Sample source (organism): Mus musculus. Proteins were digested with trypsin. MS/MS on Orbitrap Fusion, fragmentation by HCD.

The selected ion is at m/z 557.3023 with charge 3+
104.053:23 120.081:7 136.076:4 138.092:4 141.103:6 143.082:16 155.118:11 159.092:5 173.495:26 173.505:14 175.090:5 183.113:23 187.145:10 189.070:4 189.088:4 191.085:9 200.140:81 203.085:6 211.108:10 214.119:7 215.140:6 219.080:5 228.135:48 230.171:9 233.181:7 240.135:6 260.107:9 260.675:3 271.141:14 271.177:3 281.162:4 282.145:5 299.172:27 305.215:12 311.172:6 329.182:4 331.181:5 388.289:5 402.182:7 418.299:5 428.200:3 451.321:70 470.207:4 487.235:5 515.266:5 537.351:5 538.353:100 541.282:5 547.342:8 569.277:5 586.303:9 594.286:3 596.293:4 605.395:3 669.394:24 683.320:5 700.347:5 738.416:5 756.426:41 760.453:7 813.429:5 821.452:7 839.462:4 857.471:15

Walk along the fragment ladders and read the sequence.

With m/z 557.3023 and charge 3+, the precursor has a neutral mass of 1668.885 Da.

The y series goes from the C-terminus, and its starting value is water plus a proton (19.018):
y1 451.321: +432.303 = K(+304.21)
y2 538.353: +87.032 = S
y3 669.394: +131.041 = M
y4 756.426: +87.032 = S
y5 857.471: +101.045 = T
Last y -> MH+ (whole peptide): 812.42 = an open gap

b series, N-terminal residue first, counted from a proton (1.007):
b2 228.135: +227.128 = maybe A + R, or L/I + N, or Q + V; order not shown
b3 299.172: +71.037 = A
b5 487.235: +188.063 = maybe G + M, or S + T; order not shown
b6 586.303: +99.068 = V
b7 700.347: +114.044 = N
b8 813.429: +113.082 = L/I

Putting the steps together: [gap 227.128]A[gap 188.063]VNLTSMSK[TMTpro]. This is not a full sequence. L is written for L/I.

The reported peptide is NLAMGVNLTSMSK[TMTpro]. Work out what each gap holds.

227.128: NL, 227.127 by calculation
188.063: MG, 188.062 by calculation
Its calculated mass is 1668.886 Da, and the precursor gives 1668.885.

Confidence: 99%
Explained peaks: imm. M = 104.053, int AM-CO = 175.090, int LT-CO = 187.145, int MG = 189.070, int TS = 189.088, int SM-CO = 191.085, a2 = 200.140, int AM = 203.085, b2-NH3 = 211.108, int VN = 214.119, int LT = 215.140, int SM = 219.080, b2 = 228.135, int AMG = 260.107, y2-H2O^2+ = 260.675, int GVN = 271.141, a3 = 271.177, b3-H2O = 281.162, b3-NH3 = 282.145, b3 = 299.172, intact tag = 305.215, int NLT-H2O = 311.172, int NLT = 329.182, int MGVN = 402.182, y1 = 451.321, b5-NH3 = 470.207, b5 = 487.235, y2 = 538.353, b6-NH3 = 569.277, b6 = 586.303, y3 = 669.394, b7-NH3 = 683.320, b7 = 700.347, y4-H2O = 738.416, y4 = 756.426, b8 = 813.429, y5-H2O = 839.462, y5 = 857.471